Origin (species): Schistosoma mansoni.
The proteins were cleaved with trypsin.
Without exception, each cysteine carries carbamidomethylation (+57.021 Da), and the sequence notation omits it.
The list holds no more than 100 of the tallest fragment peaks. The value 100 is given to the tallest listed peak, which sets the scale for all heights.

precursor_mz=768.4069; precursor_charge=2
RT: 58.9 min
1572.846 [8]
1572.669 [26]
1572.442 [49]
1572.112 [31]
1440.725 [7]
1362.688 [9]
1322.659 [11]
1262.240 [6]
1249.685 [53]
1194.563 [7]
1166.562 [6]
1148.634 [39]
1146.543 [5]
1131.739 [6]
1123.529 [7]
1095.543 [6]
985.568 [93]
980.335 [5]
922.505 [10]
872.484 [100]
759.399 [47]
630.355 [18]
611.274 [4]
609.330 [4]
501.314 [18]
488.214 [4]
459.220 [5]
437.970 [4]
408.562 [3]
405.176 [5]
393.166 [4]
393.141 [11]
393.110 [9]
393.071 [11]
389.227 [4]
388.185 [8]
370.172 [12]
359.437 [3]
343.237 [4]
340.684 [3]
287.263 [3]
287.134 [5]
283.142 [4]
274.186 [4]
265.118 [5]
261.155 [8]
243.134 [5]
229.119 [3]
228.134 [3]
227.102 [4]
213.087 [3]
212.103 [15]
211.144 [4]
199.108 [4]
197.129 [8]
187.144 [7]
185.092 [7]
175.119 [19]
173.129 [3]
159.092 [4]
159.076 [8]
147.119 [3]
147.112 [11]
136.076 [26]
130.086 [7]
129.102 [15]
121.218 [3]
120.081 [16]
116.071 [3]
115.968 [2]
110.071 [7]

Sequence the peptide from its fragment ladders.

Precursor m/z 768.4069, charge 2+, neutral mass 1534.799 Da.

y fragments, read from the C-terminus, starting with one water and one proton (19.018):
y1 175.119: +156.101 = R
y2 274.186: +99.067 = V
y4 501.314: +227.128 = a gap that fits A + R, or L/I + N, or Q + V (order open)
y5 630.355: +129.041 = E
y6 759.399: +129.044 = E
y7 872.484: +113.085 = L/I
y8 985.568: +113.084 = L/I
y9 1148.634: +163.066 = Y
y10 1249.685: +101.051 = T
MH+ - last y ion: 286.12 = a gap of unknown composition

b fragments, read from the N-terminus, starting with one proton (1.007):
b2 159.076: +158.069 = a gap that fits A + S, or G + T (order open)
b3 287.134: +128.058 = Q
b4 388.185: +101.051 = T

Partial sequence: [gap 158.069]QTYLLEE[gap 227.128]VR. L stands for leucine or isoleucine, which have the same mass.

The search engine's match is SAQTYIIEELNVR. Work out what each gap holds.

- SA: calculated 158.069, observed 158.069
- LN: calculated 227.127, observed 227.128
Total: 1534.799 Da calculated, 1534.799 Da from the precursor.

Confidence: high, 99%
Interpreted peaks: 136.076 [imm(Y)], 159.076 [b2], 175.119 [y1], 228.134 [internal-LN], 243.134 [internal-IE], 265.118 [internal-TY], 274.186 [y2], 287.134 [b3], 370.172 [b4-H2O], 388.185 [b4], 501.314 [y4], 630.355 [y5], 759.399 [y6], 872.484 [y7], 985.568 [y8], 1148.634 [y9], 1249.685 [y10]